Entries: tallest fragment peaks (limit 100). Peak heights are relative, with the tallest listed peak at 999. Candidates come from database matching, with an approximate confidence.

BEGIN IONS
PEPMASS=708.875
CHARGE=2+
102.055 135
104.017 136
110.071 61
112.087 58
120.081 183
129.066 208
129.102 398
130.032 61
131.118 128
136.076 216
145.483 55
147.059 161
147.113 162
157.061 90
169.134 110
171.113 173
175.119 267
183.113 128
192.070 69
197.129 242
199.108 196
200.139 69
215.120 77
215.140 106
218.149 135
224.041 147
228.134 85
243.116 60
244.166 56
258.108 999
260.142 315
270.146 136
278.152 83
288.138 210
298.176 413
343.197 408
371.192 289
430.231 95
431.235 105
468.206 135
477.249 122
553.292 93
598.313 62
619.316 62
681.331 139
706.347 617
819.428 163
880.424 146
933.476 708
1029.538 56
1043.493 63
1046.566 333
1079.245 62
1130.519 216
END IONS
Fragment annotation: none
ID: no confident match
Observed mass: 1415.735 Da

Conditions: Species sampled: Bacillus subtilis subsp. subtilis str. 168. Conditions of this sample: strain: 168. The peptides result from digestion with trypsin. MS used: Q Exactive.